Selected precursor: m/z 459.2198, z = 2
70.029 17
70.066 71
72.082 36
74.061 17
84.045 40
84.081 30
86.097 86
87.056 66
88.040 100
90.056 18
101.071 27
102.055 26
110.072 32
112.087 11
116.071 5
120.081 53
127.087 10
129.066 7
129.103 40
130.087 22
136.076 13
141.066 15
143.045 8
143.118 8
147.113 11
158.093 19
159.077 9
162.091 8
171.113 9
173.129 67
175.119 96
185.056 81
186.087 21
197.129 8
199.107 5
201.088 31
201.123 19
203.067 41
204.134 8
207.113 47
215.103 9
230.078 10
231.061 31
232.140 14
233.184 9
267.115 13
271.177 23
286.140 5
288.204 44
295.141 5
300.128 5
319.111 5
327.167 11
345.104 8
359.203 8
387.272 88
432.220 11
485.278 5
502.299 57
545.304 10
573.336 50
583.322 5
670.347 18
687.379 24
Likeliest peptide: DDNADVLR
Estimated probability: 0.99
Modifications: none
Formula: C36H60N12O16
Share of listed intensity explained: 50%
Backbone bonds with an ion: 6 of 7
Order taken from the database: none
What each peak is: [(175.119, "y1"), (288.204, "y2"), (387.272, "y3"), (502.299, "y4"), (573.336, "y5"), (687.379, "y6"), (231.061, "b2"), (345.104, "b3"), (158.093, "y1-NH3"), (271.177, "y2-NH3"), (670.347, "y6-NH3"), (88.040, "a1"), (203.067, "a2"), (186.087, "int NA"), (215.103, "int DV"), (230.078, "int DN"), (286.140, "int ADV"), (72.082, "Imm-V"), (86.097, "Imm-L/I"), (87.056, "Imm-N"), (112.087, "Imm-R-NH3")]

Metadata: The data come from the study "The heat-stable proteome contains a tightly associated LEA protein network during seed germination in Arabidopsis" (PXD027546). Organism(s): Arabidopsis thaliana. Proteins were subjected to digestion with trypsin. Fragment spectra were generated by HCD and measured on Q Exactive HF.